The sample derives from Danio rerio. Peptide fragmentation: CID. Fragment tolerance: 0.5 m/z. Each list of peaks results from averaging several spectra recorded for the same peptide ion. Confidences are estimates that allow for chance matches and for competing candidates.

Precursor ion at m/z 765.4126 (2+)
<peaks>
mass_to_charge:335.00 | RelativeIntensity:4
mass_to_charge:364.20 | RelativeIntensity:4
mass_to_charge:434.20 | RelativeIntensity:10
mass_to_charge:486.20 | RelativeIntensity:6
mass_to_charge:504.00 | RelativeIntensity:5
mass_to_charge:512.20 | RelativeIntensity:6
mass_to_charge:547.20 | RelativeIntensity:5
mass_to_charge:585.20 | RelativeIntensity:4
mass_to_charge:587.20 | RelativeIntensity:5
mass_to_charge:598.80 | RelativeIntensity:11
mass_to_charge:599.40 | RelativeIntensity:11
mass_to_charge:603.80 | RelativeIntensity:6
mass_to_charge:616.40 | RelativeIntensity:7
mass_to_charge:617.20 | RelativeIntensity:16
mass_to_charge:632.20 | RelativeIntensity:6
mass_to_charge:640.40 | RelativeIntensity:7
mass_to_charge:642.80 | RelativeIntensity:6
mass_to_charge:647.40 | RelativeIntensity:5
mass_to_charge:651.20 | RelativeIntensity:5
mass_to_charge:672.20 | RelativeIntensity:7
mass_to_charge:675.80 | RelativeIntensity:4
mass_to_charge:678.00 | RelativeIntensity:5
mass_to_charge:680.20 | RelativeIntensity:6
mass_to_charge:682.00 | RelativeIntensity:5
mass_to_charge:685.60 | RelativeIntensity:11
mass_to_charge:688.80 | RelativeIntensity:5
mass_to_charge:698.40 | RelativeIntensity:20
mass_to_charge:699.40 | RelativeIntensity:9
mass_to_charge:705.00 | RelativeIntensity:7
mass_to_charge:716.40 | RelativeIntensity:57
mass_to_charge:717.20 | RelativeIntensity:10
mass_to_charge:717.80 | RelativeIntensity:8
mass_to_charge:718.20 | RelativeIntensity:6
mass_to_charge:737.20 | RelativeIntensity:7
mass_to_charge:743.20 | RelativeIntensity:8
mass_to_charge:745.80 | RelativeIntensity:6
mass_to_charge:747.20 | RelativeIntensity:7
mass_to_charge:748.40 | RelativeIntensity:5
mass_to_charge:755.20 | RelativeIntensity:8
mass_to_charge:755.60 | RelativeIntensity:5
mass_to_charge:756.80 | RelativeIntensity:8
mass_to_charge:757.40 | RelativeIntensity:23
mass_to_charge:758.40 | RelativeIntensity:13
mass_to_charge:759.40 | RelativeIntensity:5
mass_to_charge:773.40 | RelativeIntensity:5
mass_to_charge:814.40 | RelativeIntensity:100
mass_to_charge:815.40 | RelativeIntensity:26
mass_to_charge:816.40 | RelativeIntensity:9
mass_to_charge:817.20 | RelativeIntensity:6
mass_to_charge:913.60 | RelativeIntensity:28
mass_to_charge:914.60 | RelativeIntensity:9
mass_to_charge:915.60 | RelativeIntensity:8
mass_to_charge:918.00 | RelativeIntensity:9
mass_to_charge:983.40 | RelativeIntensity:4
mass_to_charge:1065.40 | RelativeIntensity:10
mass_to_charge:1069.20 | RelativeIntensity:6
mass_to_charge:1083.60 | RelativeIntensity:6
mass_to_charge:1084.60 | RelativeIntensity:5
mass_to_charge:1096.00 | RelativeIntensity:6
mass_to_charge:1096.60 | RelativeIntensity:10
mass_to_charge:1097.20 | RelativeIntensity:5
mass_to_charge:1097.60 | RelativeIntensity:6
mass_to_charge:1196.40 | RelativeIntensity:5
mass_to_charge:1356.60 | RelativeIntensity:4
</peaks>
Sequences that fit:
#1 DLMSGLVGPLIVC[Carbamidomethyl]R (confidence 0.99)
PTMs: carbamidomethylation on C13
Residues the ladder does not order: D1-S4, G5-L6, P9-L10, C13-R14
Matched peaks: 335.00 is y_2; 434.20 is y_3; 486.20 is b_5-H2O; 547.20 is y_4; 599.40 is b_6-H2O; 617.20 is b_6; 698.40 is b_7-H2O; 699.40 is b_7-H2O M+1; 716.40 is b_7; 757.40 is y_6; 758.40 is y_6 M+1; 773.40 is b_8; 814.40 is y_7; 815.40 is y_7 M+1; 913.60 is y_8; 914.60 is y_8 M+1; 983.40 is b_10; 1083.60 is y_10; 1084.60 is y_10 M+1; 1096.60 is b_11